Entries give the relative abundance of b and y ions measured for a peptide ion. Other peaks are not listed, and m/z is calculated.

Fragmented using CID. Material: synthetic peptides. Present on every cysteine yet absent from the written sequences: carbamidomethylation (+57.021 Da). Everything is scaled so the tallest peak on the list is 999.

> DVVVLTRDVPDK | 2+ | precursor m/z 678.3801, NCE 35
```
pic 215.10 / 50 <b2>
pic 262.14 / 50 <y2>
pic 314.17 / 80 <b3>
pic 359.19 / 390 <y3>
pic 413.24 / 40 <b4>
pic 458.26 / 450 <y4>
pic 472.26 / 20 <y8^2+>
pic 521.80 / 130 <y9^2+>
pic 526.32 / 20 <b5>
pic 571.33 / 240 <y10^2+>
pic 573.29 / 40 <y5>
pic 605.33 / 10 <b11^2+>
pic 620.87 / 90 <y11^2+>
pic 627.37 / 10 <b6>
pic 729.39 / 50 <y6>
pic 783.47 / 70 <b7>
pic 830.44 / 130 <y7>
pic 898.50 / 789 <b8>
pic 943.52 / 170 <y8>
pic 997.57 / 999 <b9>
pic 1042.59 / 150 <y9>
pic 1141.66 / 40 <y10>
pic 1209.65 / 150 <b11>
```

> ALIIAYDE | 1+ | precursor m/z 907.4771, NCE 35
```
pic 263.09 / 10 <y2>
pic 298.21 / 90 <b3>
pic 411.30 / 160 <b4>
pic 426.15 / 50 <y3>
pic 482.33 / 470 <b5>
pic 497.19 / 90 <y4>
pic 610.27 / 380 <y5>
pic 645.40 / 999 <b6>
pic 723.36 / 90 <y6>
pic 760.42 / 699 <b7>
pic 836.44 / 20 <y7>
```

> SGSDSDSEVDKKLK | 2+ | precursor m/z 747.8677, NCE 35
```
pic 260.20 / 155 <y2>
pic 347.12 / 42 <b4>
pic 388.29 / 239 <y3>
pic 473.78 / 70 <y8^2+>
pic 516.39 / 619 <y4>
pic 531.30 / 281 <y9^2+>
pic 549.18 / 239 <b6>
pic 554.23 / 28 <b11^2+>
pic 574.81 / 338 <y10^2+>
pic 618.27 / 183 <b12^2+>
pic 631.41 / 197 <y5>
pic 632.33 / 310 <y11^2+>
pic 636.21 / 84 <b7>
pic 674.82 / 676 <b13^2+>
pic 675.84 / 366 <y12^2+>
pic 704.35 / 197 <y13^2+>
pic 730.48 / 999 <y6>
pic 765.25 / 98 <b8>
pic 859.52 / 98 <y7>
pic 864.32 / 127 <b9>
pic 946.56 / 676 <y8>
pic 979.35 / 450 <b10>
pic 1061.58 / 253 <y9>
pic 1107.44 / 127 <b11>
pic 1148.62 / 84 <y10>
pic 1235.54 / 267 <b12>
pic 1263.64 / 42 <y11>
pic 1348.62 / 155 <b13>
pic 1350.67 / 14 <y12>
```

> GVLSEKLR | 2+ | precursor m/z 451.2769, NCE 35
```
pic 157.10 / 70 <b2>
pic 175.12 / 40 <y1>
pic 270.18 / 60 <b3>
pic 288.20 / 70 <y2>
pic 316.69 / 140 <y5^2+>
pic 357.21 / 30 <b4>
pic 364.22 / 120 <b7^2+>
pic 373.23 / 999 <y6^2+>
pic 416.30 / 140 <y3>
pic 422.77 / 50 <y7^2+>
pic 486.26 / 20 <b5>
pic 545.34 / 150 <y4>
pic 614.35 / 30 <b6>
pic 632.37 / 539 <y5>
pic 727.43 / 70 <b7>
pic 745.46 / 330 <y6>
```

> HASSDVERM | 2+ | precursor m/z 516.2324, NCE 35
```
pic 150.06 / 27 <y1>
pic 192.09 / 14 <b4^2+>
pic 209.10 / 493 <b2>
pic 296.14 / 27 <b3>
pic 299.14 / 55 <b6^2+>
pic 306.16 / 82 <y2>
pic 363.66 / 205 <b7^2+>
pic 383.17 / 14 <b4>
pic 412.18 / 27 <y7^2+>
pic 435.20 / 68 <y3>
pic 441.71 / 178 <b8^2+>
pic 498.19 / 370 <b5>
pic 534.27 / 260 <y4>
pic 597.26 / 27 <b6>
pic 649.30 / 82 <y5>
pic 726.31 / 55 <b7>
pic 736.33 / 178 <y6>
pic 823.36 / 999 <y7>
pic 894.40 / 383 <y8>
```

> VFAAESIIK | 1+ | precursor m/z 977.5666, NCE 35
```
pic 318.18 / 154 <b3>
pic 373.28 / 179 <y3>
pic 389.22 / 128 <b4>
pic 460.31 / 999 <y4>
pic 518.26 / 487 <b5>
pic 589.36 / 487 <y5>
pic 605.29 / 435 <b6>
pic 660.39 / 487 <y6>
pic 718.38 / 819 <b7>
pic 731.43 / 487 <y7>
pic 831.46 / 461 <b8>
pic 878.50 / 102 <y8>
```

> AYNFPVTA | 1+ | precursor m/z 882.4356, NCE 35
```
pic 349.15 / 70 <b3>
pic 387.22 / 999 <y4>
pic 496.22 / 280 <b4>
pic 534.29 / 290 <y5>
pic 593.27 / 70 <b5>
pic 648.34 / 130 <y6>
pic 692.34 / 450 <b6>
pic 793.39 / 679 <b7>
```

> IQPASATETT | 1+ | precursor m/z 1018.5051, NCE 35
```
pic 410.24 / 20 <b4>
pic 568.31 / 50 <b6>
pic 609.27 / 30 <y6>
pic 669.36 / 50 <b7>
pic 777.36 / 999 <y8>
pic 798.40 / 280 <b8>
pic 899.45 / 280 <b9>
pic 905.42 / 10 <y9>
```

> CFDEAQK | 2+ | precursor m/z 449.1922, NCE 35
```
pic 147.11 / 98 <y1>
pic 275.17 / 78 <y2>
pic 308.11 / 157 <b2>
pic 346.21 / 215 <y3>
pic 423.13 / 196 <b3>
pic 475.25 / 196 <y4>
pic 552.18 / 98 <b4>
pic 590.28 / 999 <y5>
pic 623.21 / 98 <b5>
pic 737.35 / 98 <y6>
pic 751.27 / 98 <b6>
```

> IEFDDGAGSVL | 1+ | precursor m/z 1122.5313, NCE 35
```
pic 375.22 / 10 <y4>
pic 446.26 / 10 <y5>
pic 503.28 / 62 <y6>
pic 505.23 / 31 <b4>
pic 618.31 / 239 <y7>
pic 620.26 / 21 <b5>
pic 677.28 / 73 <b6>
pic 733.34 / 156 <y8>
pic 748.31 / 281 <b7>
pic 805.34 / 146 <b8>
pic 880.40 / 500 <y9>
pic 892.37 / 385 <b9>
pic 991.44 / 999 <b10>
pic 1009.45 / 83 <y10>
```

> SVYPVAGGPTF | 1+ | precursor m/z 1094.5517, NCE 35
```
pic 364.19 / 30 <y3>
pic 421.21 / 20 <y4>
pic 478.23 / 30 <y5>
pic 549.27 / 190 <y6>
pic 617.33 / 130 <b6>
pic 674.35 / 60 <b7>
pic 731.37 / 170 <b8>
pic 745.39 / 999 <y8>
pic 828.43 / 20 <b9>
pic 908.45 / 450 <y9>
pic 929.47 / 150 <b10>
```